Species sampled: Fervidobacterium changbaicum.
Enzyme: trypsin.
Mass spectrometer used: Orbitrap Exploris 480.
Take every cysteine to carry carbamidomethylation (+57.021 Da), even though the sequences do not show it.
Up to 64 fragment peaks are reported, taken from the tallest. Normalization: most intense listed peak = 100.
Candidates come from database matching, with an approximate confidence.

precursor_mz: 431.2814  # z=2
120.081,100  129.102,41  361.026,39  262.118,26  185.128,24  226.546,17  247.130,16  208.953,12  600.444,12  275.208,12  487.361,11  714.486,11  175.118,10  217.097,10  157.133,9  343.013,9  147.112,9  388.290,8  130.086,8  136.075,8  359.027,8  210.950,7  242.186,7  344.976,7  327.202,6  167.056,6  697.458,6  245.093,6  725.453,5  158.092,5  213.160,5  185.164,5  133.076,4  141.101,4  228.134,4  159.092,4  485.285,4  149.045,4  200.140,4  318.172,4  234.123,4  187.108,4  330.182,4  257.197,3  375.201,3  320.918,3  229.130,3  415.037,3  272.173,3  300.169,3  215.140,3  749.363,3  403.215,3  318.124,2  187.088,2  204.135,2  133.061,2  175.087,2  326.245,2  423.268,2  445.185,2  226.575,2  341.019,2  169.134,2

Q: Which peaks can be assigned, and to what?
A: 147.112 -> y1 | 275.208 -> y2 | 388.290 -> y3 | 487.361 -> y4 | 600.444 -> y5 | 714.486 -> y6 | 262.118 -> b2 | 375.201 -> b3 | 129.102 -> y1-H2O | 130.086 -> y1-NH3 | 257.197 -> y2-H2O | 697.458 -> y6-NH3 | 245.093 -> b2-NH3 | 234.123 -> a2 | 326.245 -> int(IVL) | 327.202 -> int(NIV) | 120.081 -> imm F

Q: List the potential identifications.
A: FNIVLKK
Chance of being right: 99%
Alternatives: none found

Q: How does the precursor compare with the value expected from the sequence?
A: Calculation gives m/z 431.2815, hence an error of -0.1 ppm.

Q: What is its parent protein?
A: Carboxypeptidase regulatory-like domain-containing protein (CBS1_04235, A0ABX5QRC4), residues 354 to 360.

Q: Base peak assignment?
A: For m/z 120.081, the assignment is imm F: the immonium ion of phenylalanine.